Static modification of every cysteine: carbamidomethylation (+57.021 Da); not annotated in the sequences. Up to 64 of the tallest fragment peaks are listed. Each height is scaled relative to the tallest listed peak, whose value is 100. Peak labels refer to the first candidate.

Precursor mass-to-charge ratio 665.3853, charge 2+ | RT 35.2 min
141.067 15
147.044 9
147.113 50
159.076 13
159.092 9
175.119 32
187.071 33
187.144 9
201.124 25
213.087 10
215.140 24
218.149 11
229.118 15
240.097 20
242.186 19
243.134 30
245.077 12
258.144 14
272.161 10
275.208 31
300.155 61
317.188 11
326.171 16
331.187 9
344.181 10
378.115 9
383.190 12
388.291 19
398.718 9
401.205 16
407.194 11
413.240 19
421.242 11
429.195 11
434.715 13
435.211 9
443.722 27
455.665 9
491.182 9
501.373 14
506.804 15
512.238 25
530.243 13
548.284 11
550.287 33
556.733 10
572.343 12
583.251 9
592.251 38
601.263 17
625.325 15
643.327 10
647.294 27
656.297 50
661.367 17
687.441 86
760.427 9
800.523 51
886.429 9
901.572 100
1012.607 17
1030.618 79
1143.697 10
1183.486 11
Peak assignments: 147.11 -> y1+, 275.21 -> y2+, 388.29 -> y3+, 501.37 -> y4+, 687.44 -> y6+, 800.52 -> y7+, 901.57 -> y8+, 1030.62 -> y9+, 1143.70 -> y10+, 187.07 -> b2+, 300.16 -> b3+, 429.20 -> b4+, 530.24 -> b5+, 643.33 -> b6+, 1012.61 -> y9-H2O+, 506.80 -> y9-H2O++, 512.24 -> b5-H2O+, 625.33 -> b6-H2O+, 159.08 -> a2+, 272.16 -> a3+, 401.21 -> a4+, 187.14 -> internal TI-CO, 201.12 -> internal DI-CO, 215.14 -> internal TI, 229.12 -> internal DI, 242.19 -> internal LK, 243.13 -> internal IE, 326.17 -> internal IET-H2O, 344.18 -> internal IET, 413.24 -> internal IGEI
Best candidate: ADIETIGEILKK (near certain, 99%)
Mods: none
Elemental formula: C59H104N14O20
Error: +0.7 ppm
Explained intensity: 62%
Bonds covered: 9 of 11
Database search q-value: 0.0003
Source protein: Heterogeneous nuclear ribonucleoprotein K (HNRNPK, P61978)
Location: 92-103
Protein's organism: Homo sapiens
Peptide ends: one end was not made by the enzyme
Stretches of unproven order: A1-D2, G7-E8

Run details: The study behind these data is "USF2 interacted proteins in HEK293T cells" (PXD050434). Source organism: Homo sapiens. The proteins were cleaved with trypsin. Which instrument and fragmentation? Orbitrap Exploris 240 and HCD.